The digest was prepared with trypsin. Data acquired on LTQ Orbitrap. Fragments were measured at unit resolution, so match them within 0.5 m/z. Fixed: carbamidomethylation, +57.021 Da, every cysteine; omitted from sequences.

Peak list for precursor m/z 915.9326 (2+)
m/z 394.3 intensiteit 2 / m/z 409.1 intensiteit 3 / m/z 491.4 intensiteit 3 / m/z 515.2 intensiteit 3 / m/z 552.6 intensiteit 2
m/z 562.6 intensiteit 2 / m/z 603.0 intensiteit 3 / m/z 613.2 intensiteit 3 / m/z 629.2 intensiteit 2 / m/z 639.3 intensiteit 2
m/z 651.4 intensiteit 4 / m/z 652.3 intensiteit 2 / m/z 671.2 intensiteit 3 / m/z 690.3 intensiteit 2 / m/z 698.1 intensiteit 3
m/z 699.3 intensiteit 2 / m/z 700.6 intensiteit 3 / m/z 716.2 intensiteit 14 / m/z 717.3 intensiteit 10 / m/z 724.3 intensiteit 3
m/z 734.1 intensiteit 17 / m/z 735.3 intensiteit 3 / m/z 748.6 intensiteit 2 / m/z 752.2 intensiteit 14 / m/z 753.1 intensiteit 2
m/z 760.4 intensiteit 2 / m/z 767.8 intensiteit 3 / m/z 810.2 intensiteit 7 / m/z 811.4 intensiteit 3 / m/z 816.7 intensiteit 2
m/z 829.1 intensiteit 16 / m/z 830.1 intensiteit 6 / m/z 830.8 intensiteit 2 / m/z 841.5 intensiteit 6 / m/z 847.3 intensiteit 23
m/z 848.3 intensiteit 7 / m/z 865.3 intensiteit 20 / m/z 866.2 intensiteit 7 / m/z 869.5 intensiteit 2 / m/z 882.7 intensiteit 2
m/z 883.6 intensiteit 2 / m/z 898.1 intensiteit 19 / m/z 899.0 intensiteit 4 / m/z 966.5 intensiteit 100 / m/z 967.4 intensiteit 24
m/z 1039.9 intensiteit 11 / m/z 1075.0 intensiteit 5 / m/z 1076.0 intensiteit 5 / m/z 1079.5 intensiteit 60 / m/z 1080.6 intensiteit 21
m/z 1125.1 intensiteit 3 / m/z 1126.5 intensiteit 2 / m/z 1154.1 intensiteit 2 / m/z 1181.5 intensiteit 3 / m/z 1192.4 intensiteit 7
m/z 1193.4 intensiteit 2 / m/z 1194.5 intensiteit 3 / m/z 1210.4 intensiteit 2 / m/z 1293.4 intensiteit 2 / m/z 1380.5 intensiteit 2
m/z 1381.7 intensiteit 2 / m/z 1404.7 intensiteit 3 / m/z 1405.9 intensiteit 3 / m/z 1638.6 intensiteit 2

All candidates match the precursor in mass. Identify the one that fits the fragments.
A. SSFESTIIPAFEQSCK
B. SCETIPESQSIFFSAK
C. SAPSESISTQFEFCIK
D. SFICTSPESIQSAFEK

(A)
Matched ions (b and y): 12 for A, 0 for B, 0 for C and 0 for D.

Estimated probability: 0.99
Peak assignments:
651.4: y5
869.5: y7
966.5: y8
1079.5: y9
1192.4: y10
1293.4: y11
1380.5: y12
829.1: y14 2+
752.2: b7
865.3: b8
734.1: b7-H2O
847.3: b8-H2O
724.3: a7
652.3: y5 isotope
735.3: b7-H2O isotope
753.1: b7 isotope
848.3: b8-H2O isotope
866.2: b8 isotope
967.4: y8 isotope
1080.6: y9 isotope
1193.4: y10 isotope